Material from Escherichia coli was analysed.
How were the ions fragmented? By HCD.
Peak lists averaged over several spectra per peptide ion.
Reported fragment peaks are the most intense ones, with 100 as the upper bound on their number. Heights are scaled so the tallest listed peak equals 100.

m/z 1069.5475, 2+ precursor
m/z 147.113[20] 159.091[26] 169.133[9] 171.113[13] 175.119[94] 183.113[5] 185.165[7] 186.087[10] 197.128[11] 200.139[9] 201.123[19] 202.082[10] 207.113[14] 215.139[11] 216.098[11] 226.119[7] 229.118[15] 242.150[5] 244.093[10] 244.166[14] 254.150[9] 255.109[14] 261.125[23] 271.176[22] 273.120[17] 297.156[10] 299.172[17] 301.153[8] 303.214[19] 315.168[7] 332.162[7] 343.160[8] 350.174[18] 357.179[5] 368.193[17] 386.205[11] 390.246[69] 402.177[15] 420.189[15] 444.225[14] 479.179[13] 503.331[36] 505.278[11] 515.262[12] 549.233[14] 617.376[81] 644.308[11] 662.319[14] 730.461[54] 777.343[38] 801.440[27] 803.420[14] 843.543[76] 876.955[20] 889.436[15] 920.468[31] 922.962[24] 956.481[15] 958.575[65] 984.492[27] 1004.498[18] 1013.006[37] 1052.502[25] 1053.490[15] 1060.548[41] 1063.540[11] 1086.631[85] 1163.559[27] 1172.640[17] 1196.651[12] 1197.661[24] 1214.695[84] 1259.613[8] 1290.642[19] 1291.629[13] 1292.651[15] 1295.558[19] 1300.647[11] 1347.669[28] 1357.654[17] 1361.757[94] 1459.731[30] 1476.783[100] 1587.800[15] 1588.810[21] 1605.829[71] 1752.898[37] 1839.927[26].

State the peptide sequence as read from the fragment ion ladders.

Converting the precursor at m/z 1069.5475 (2+) to neutral mass gives 2137.080 Da.

Reading the y ions from the C-terminus, with water plus a proton (19.018) as the start:
y1 175.119: +156.101 = R
y2 303.214: +128.095 = K
y3 390.246: +87.032 = S
y4 503.331: +113.085 = L/I
y5 617.376: +114.045 = N
y6 730.461: +113.085 = L/I
y7 843.543: +113.082 = L/I
y8 958.575: +115.032 = D
y9 1086.631: +128.056 = Q
y10 1214.695: +128.064 = Q
y11 1361.757: +147.062 = F
y12 1476.783: +115.026 = D
y13 1605.829: +129.046 = E
y14 1752.898: +147.069 = F
y15 1839.927: +87.029 = S
Difference between MH+ and the last y ion: 298.16 = a gap (residues unknown)

b ions in order from the N-terminus, measured from a proton (1.007):
b2 171.113: +170.106 = possibly A + V, or G + L/I (order not shown)
b? 299.172: +128.059 = possibly Q, or A + G (order not shown)
b? 386.205: +87.033 = S
b? 662.319: +276.114 = possibly E + F (order not shown)
b? 777.343: +115.024 = D
b? 1295.558: +518.215 = a gap (residues unknown)

From these steps alone: [gap 170.106][gap 128.059]SFEDFQQDLLNLSKR. I and L are not distinguished.

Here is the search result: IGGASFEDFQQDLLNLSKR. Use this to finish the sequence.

170.106 = IG (calculated 170.106)
128.059 = GA (calculated 128.059)
The whole peptide comes to 2137.080 Da, against 2137.080 measured.

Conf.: firm, 99%
Fragment ions: y1 at 175.119, y2 at 303.214, y3 at 390.246, y4 at 503.331, y5 at 617.376, y6 at 730.461, y7 at 843.543, y8 at 958.575, y9 at 1086.631, y10 at 1214.695, y11 at 1361.757, y12 at 1476.783, y13 at 1605.829, y13^2+ at 803.420, y14 at 1752.898, y14^2+ at 876.955, y15 at 1839.927, y15^2+ at 920.468, y17^2+ at 984.492, y18^2+ at 1013.006, b2 at 171.113, b4 at 299.172, b5 at 386.205, b7 at 662.319, b8 at 777.343, b12 at 1295.558, y10-17 at 1197.661, y13-18 at 1587.800, y13-17 at 1588.810, y18-17^2+ at 1004.498, b5-18 at 368.193, b6-18 at 515.262, b7-18 at 644.308, a3 at 200.139, a4 at 271.176, prec-18^2+ at 1060.548, int(LS-18) at 183.113, int(GGA) at 186.087, int(LS) at 201.123, int(GAS) at 216.098, int(DL) at 229.118, int(QD) at 244.093, int(GGAS) at 273.120, int(NLS-18) at 297.156, int(NLS) at 315.168, int(QDL) at 357.179, int(SFED) at 479.179